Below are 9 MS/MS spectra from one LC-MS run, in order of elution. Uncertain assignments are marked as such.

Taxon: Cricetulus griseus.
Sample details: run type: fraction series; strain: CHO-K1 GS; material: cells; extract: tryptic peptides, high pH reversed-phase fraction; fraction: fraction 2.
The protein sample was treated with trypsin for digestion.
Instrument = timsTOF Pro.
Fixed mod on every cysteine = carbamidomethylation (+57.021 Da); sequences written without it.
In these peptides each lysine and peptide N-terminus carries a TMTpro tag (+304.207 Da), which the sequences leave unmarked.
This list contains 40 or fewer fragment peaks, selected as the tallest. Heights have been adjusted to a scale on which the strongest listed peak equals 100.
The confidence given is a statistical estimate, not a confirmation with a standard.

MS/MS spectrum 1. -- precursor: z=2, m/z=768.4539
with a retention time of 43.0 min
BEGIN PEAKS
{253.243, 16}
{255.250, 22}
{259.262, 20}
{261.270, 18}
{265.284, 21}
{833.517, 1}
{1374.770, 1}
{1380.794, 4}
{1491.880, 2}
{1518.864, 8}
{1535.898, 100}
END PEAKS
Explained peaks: 833.52 = y(4), 1535.90 = precursor
Putative IDs: {"ATPEERPK": "60%"}

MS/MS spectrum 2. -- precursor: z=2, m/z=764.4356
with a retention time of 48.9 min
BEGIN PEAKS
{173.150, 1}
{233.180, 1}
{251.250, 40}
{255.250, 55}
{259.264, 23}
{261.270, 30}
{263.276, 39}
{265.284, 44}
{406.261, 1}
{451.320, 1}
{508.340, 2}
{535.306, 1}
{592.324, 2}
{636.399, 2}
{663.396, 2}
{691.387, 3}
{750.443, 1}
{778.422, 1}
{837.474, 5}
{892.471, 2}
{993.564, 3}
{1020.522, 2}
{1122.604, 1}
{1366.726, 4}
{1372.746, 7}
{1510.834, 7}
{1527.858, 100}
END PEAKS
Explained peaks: 451.32 = y(1) +K, 508.34 = y(2) +G, 636.40 = y(3) +Q, 750.44 = y(4) +N, 837.47 = y(5) +S, 993.56 = y(7) +GV, 1122.60 = y(8) +E, 406.26 = b(1) +T, 535.31 = b(2) +E, 592.32 = b(3) +G, 691.39 = b(4) +V, 778.42 = b(5) +S, 892.47 = b(6) +N, 1020.52 = b(7) +Q, 663.40 = a(4), 1527.86 = precursor
Putative IDs: {"TEGVSNQGK": "90%"}
Molecular formula: C52[13C]14H112N14[15N]4O22
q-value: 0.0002

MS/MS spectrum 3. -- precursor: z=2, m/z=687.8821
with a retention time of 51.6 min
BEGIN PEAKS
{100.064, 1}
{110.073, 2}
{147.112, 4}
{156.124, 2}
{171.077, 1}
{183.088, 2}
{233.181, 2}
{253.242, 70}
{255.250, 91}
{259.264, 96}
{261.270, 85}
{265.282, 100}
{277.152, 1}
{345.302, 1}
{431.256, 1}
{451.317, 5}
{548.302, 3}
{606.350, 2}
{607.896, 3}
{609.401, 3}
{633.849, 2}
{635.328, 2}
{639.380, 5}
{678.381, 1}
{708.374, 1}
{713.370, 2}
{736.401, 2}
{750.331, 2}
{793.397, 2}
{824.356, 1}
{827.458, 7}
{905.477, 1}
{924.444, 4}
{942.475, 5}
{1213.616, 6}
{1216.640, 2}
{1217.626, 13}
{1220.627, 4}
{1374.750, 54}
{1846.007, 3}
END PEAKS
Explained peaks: 451.32 = y(1) +K, 639.38 = y(3) +GM, 827.46 = y(5) +ST, 942.48 = y(6) +D, 548.30 = b(2) +QD, 635.33 = b(3) +S, 793.40 = b(5) +TG, 924.44 = b(6) +M, 1374.75 = precursor
Putative IDs: {"QDSTGMK": "90%"}
Molecular formula: C45[13C]14H101N11[15N]4O19S
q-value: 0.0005

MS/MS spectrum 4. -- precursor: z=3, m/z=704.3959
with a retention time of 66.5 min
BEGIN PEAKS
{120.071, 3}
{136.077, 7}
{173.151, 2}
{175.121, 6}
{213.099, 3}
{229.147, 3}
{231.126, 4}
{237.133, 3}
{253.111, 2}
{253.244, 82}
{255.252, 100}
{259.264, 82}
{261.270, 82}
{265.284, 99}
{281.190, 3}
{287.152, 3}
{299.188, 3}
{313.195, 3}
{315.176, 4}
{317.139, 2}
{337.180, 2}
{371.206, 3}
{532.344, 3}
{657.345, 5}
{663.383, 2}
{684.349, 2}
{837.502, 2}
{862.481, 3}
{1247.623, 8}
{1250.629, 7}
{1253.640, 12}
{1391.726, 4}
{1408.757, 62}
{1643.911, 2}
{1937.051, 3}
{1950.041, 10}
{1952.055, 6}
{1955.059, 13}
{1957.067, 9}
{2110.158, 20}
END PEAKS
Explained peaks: 1643.91 = y(9), 684.35 = b(3) +YSE, 136.08 = imm(Y)
Putative IDs: {"YSEVESDNKK": "60%"}

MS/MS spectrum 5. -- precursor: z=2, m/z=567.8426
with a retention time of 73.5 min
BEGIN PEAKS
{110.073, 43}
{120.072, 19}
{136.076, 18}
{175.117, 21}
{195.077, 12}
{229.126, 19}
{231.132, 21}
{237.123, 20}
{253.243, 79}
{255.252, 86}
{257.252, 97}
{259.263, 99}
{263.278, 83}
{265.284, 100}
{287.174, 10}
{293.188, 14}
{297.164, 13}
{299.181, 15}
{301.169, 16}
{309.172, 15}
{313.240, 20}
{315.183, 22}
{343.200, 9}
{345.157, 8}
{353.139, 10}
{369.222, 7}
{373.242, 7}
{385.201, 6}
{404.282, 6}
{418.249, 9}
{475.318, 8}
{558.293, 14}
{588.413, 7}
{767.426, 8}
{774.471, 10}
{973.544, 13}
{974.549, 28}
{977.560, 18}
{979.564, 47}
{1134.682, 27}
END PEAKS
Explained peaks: 175.12 = y(1) +R, 418.25 = y(4) +GVS, 404.28 = b(1) +V, 475.32 = b(2) +A, 588.41 = b(3) +L, 774.47 = b(5) +EG, 1134.68 = precursor
Putative IDs: {"VALEGVSR": "90%"}
Molecular formula: C43[13C]7H88N12[15N]2O15
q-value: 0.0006

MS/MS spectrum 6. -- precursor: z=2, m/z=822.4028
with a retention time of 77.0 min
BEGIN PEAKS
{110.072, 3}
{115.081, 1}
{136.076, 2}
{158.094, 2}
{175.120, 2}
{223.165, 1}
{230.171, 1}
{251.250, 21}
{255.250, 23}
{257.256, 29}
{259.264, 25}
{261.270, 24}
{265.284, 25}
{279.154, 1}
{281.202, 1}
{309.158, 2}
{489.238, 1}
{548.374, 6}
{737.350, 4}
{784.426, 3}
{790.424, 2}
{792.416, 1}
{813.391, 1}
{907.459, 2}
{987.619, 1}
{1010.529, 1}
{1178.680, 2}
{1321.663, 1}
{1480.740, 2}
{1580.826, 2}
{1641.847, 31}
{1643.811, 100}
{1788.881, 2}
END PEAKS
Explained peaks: 175.12 = y(1) +R, 737.35 = y(6), 792.42 = b(4), 907.46 = b(5) +D, 158.09 = y(1)-NH3, 813.39 = precursor-H2O++, 1643.81 = precursor, 136.08 = imm(Y)
Putative IDs: {"CDIVDYSQSPR": "90%"}
Molecular formula: C63[13C]7H111N17[15N]2O24S
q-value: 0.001
Source protein: Elongation of very long chain fatty acids protein 7 (Elovl7, G3GV15)
Species: Cricetulus griseus
Likely interfering peptide: VNHEPEPASGASPGATIPK/3 at m/z 823.12, with 548.37 = y(2), 784.43 = b(4), 987.62 = y(7), 1010.53 = b(6), 1480.74 = b(12)

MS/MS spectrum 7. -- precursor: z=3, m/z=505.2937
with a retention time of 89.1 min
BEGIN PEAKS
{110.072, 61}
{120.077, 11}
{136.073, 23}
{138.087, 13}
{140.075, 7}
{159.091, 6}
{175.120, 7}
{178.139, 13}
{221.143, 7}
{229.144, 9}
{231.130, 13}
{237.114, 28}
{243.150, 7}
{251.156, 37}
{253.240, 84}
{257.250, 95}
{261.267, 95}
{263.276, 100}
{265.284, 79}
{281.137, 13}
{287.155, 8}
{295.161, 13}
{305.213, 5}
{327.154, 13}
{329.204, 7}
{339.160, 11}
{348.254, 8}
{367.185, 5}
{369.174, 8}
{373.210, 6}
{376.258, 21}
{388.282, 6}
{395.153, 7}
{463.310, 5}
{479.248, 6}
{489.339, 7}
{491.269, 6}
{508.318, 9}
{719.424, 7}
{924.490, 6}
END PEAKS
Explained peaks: 175.12 = y(1) +R, 924.49 = y(7), 376.26 = b(1) +A, 489.34 = b(2) +L, 719.42 = b(4) +TE, 348.25 = a(1), 110.07 = imm(H)
Putative IDs: {"ALTEELHLQR": "90%"}
Molecular formula: C60[13C]7H113N17[15N]2O20
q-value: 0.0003

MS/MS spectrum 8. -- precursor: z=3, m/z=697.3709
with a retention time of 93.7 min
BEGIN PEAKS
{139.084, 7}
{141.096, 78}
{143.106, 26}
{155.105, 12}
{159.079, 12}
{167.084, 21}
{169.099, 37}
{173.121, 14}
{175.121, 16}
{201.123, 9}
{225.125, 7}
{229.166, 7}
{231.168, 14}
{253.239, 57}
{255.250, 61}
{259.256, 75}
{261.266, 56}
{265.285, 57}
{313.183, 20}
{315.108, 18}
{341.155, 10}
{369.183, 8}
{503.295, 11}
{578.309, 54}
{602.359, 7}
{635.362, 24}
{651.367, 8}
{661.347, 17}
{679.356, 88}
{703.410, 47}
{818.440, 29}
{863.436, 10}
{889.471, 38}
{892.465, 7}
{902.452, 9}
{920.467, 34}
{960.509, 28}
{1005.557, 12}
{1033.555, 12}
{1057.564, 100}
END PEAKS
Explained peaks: 175.12 = y(1) +R, 503.30 = y(5), 602.36 = y(6) +V, 703.41 = y(7) +T, 818.44 = y(8) +D, 889.47 = y(9) +A, 960.51 = y(10) +A, 1057.56 = y(11) +P, 578.31 = b(3) +ASD, 679.36 = b(4) +T, 863.44 = b(6) +PS, 920.47 = b(7) +G, 1033.56 = b(8) +L, 661.35 = b(4)-H2O, 902.45 = b(7)-H2O, 651.37 = a(4), 892.47 = a(7), 1005.56 = a(8), 169.10 = int PA, 201.12 = int TV
Putative IDs: {"ASDTPSGLPAADTVGTAVR": "99%"}
Molecular formula: C82[13C]7H149N23[15N]2O32
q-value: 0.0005

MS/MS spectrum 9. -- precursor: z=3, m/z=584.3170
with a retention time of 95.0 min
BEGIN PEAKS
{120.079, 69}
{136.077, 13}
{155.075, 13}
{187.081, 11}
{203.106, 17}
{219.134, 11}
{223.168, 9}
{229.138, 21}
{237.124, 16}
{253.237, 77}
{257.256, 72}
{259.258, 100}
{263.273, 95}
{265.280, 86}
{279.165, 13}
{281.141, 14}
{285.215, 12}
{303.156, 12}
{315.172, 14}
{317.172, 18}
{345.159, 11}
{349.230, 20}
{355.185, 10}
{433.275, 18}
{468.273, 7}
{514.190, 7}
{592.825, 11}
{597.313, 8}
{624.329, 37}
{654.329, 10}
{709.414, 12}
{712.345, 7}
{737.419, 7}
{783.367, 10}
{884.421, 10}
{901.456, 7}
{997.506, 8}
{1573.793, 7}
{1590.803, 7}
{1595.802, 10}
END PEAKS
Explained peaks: 901.46 = y(8), 592.83 = y(11)++ +GIL, 624.33 = b(3) +FDG, 737.42 = b(4) +I, 468.27 = y(4)-NH3, 597.31 = y(5)-NH3, 654.33 = y(6)-NH3, 783.37 = y(7)-NH3, 884.42 = y(8)-NH3, 997.51 = y(9)-NH3, 120.08 = imm(F)
Putative IDs: {"FDGILTEGEGPRR": "90%"}
Molecular formula: C70[13C]7H124N20[15N]2O24
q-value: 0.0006
Source protein: ERO1-like protein alpha (Ero1a, A0A8C2LW91)
Species: Cricetulus griseus